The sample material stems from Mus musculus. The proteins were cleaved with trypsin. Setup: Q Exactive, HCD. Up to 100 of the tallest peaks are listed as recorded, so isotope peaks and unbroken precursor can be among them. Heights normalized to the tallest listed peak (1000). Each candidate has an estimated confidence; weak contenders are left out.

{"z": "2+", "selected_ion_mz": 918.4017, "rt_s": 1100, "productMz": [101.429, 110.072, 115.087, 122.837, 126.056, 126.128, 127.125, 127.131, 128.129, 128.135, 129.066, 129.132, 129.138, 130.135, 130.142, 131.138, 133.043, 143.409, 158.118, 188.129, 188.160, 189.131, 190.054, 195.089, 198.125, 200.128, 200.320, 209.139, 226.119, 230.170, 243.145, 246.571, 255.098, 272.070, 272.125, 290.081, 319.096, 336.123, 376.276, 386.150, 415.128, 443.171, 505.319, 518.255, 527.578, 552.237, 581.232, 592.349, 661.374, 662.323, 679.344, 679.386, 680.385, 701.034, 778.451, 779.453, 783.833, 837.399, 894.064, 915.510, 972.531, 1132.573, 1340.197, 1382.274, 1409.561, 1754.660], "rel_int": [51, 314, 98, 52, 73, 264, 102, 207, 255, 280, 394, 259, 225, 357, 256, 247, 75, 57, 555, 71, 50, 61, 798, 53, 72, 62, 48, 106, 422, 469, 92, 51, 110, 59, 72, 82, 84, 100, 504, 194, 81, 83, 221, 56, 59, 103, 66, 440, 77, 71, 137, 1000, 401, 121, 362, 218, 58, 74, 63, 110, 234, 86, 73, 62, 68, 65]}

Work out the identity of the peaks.
ion	m/z
y1 +K[TMT6plex]	376.276
y2 +E	505.319
y3 +S	592.349
y4 +S	679.386
y5 +V	778.451
y6 +H	915.510
y7 +G	972.531
y8 +C[Carbamidomethyl]	1132.573
y10(2+) +PQ	679.344
b1 +[Acetyl]-M[Oxidation]	190.054
b2 +E	319.096
y4-H2O	661.374
b2-CH4SO	255.098
b3-CH4SO	415.128
internal GH	195.089
internal PQ-CO	198.125
internal PQ	226.119
internal EC[Carbamidomethyl]-H2O	272.070
internal EC[Carbamidomethyl]	290.081
internal C[Carbamidomethyl]PQ	386.150
internal PQC[Carbamidomethyl]G	443.171
imm. H	110.072
imm. C(cam)	133.043
tag ion	230.170
reporter ion	126.128
reporter ion	127.125
reporter ion	127.131
reporter ion	128.129
reporter ion	128.135
reporter ion	129.132
reporter ion	129.138
reporter ion	130.135
reporter ion	130.142
reporter ion	131.138
y4 iso1	680.385
y5 iso1	779.453

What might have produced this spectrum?
1) [Acetyl]-M[Oxidation]EC[Carbamidomethyl]PQC[Carbamidomethyl]GHVSSEK[TMT6plex] 0.99

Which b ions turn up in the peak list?
b1 and b2.